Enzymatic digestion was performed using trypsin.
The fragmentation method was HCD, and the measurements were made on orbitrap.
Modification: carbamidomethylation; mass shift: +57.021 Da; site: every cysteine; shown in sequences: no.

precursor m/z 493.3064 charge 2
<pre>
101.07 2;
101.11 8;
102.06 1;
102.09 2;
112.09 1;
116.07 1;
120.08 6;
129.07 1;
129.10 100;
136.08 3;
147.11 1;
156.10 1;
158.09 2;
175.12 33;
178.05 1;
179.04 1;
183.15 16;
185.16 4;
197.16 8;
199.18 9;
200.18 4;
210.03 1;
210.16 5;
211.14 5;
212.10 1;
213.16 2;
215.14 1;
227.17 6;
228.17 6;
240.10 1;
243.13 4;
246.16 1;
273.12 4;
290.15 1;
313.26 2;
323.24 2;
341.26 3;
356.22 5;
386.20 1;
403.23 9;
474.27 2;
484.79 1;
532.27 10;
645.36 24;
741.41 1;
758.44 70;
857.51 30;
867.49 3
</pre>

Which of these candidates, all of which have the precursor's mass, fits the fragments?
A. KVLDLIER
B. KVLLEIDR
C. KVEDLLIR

B, namely KVLLEIDR. Totals of matched b and y ions: 6 for A, 9 for B and 4 for C.

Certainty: 99%
Fragment matches:
101.11: a1
102.06: imm(E)
112.09: imm(R-NH3)
158.09: y1-NH3
175.12: y1
185.16: internal-VL-CO
199.18: internal-LL-CO
200.18: a2
210.16: b2-H2O
211.14: b2-NH3
213.16: internal-VL
215.14: internal-LE-CO
227.17: internal-LL
228.17: b2
243.13: internal-LE
273.12: y2-NH3
290.15: y2
313.26: a3
323.24: b3-H2O
341.26: b3
356.22: internal-LLE
386.20: y3-NH3
403.23: y3
484.79: parent-NH3^2+
532.27: y4
645.36: y5
741.41: y6-NH3
758.44: y6
857.51: y7